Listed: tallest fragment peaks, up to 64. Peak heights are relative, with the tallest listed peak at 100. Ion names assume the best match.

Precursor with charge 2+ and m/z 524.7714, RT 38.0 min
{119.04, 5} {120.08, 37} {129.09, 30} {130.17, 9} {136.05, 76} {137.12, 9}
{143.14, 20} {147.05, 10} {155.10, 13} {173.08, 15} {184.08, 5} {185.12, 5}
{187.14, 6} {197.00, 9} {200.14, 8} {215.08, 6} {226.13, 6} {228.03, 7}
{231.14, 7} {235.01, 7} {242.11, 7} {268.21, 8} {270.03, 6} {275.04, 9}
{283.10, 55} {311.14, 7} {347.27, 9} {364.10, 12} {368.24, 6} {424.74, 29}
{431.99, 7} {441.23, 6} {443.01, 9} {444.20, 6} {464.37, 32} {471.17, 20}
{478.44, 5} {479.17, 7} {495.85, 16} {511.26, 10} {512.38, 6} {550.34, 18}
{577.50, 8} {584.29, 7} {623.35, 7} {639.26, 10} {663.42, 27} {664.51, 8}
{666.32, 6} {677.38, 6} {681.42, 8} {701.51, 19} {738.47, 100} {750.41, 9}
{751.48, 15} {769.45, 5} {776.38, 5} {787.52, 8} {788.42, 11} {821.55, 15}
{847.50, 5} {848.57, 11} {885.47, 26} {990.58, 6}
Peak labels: 155.10 is y1 +K(+8), 268.21 is y2 +I, 464.37 is y4 +PV, 681.42 is y6 +GC(cam), 738.47 is y7 +G, 885.47 is y8 +F, 311.14 is b2 +YF, 368.24 is b3 +G, 283.10 is a2, 120.08 is imm F
Ranked matches:
- YFGGC(cam)PVIK(+8): very strong
Share of listed intensity explained: 32%
Backbone bonds with an ion: 6 of 8
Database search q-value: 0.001
Taxon: Homo sapiens

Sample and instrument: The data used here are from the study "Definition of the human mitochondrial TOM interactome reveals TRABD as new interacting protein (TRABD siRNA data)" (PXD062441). Species: Homo sapiens. Conditions of this sample: strain: HEK293 Flp-In T-REx; material: whole cell lysate; medium: SILAC DMEM high glucose with 10% dialyzed FBS; time: 72 h after siRNA transfection; silac mix: TRABD siRNA versus non-targeting siRNA. The enzyme used for digestion was trypsin. Run on Orbitrap Ascend, fragmented with HCD. Fragments were measured at unit resolution, so match them within 0.5 m/z.